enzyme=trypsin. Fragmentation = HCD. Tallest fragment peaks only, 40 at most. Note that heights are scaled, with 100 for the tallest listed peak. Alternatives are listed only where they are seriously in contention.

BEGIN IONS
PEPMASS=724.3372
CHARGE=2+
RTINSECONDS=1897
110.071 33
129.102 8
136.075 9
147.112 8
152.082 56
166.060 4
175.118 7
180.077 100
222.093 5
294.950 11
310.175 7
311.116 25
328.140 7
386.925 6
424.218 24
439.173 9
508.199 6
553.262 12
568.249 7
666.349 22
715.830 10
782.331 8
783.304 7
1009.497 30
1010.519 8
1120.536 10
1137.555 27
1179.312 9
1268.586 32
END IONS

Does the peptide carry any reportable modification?
Yes. Reportable: acetylation on the N-terminus.

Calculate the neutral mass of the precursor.
1446.660 Da, which is the difference m/z − 1.00728 multiplied by 2.

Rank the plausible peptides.
1) [+42.0106]-HMQSQQLENYK [0.99]

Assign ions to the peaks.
{"Imm-H": 110.071, "y1-H2O": 129.102, "Imm-Y": 136.075, "y1": 147.112, "a1": 152.082, "b1": 180.077, "y2": 310.175, "b2": 311.116, "y3": 424.218, "b3": 439.173, "b4-H2O": 508.199, "y4": 553.262, "y5": 666.349, "parent-NH3 2+": 715.830, "b6": 782.331, "y8": 1009.497, "y9-NH3": 1120.536, "y9": 1137.555, "y10": 1268.586}

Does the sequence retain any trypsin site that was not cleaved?
No.

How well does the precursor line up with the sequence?
Compared with the calculated m/z (724.3354), the error amounts to +2.5 ppm.

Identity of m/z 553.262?
The peak at m/z 553.262 is assigned to y4, which represents the last 4 residues (ENYK), charge 1+.

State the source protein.
Dysbindin (DTNBP1, Q96EV8), residues 149 to 159.